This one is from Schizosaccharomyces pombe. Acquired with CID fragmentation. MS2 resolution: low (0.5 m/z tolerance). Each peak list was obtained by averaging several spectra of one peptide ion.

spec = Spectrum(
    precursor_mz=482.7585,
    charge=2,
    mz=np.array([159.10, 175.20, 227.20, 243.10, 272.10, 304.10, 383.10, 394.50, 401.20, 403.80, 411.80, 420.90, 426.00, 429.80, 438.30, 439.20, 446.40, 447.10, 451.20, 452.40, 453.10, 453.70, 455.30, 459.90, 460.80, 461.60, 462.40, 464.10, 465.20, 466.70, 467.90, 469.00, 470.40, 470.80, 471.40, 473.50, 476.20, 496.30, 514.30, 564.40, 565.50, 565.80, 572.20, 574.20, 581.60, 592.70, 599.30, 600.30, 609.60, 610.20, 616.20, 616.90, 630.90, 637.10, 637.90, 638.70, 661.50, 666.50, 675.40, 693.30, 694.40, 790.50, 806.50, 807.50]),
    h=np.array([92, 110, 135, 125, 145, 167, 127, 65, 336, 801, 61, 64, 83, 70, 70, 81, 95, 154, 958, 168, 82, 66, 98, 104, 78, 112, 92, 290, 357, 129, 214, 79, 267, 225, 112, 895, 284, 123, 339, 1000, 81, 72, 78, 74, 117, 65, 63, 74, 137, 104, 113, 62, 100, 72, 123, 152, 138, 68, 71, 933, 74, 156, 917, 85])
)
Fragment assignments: y1+ = 175.20 | y2+ = 304.10 | y3+ = 451.20 | y4+ = 564.40 | y5+ = 693.30 | y6+ = 806.50 | y6++ = 403.80 | y7++ = 439.20 | b2+ = 159.10 | b3+ = 272.10 | b4+ = 401.20 | b5+ = 514.30 | b6+ = 661.50 | b7+ = 790.50 | y5-H2O+ = 675.40 | b4-H2O+ = 383.10 | b5-H2O+ = 496.30 | p-H2O++ = 473.50 | y3+ isotope = 452.40 | y4+ isotope = 565.50 | y5+ isotope = 694.40 | y6+ isotope = 807.50
Matches:
#1 SALEIFER - firm
Molecular formula: C43H69N11O14
Calculated mass: 963.5025 Da
Protein's organism: Schizosaccharomyces pombe
Residues the ladder does not order: none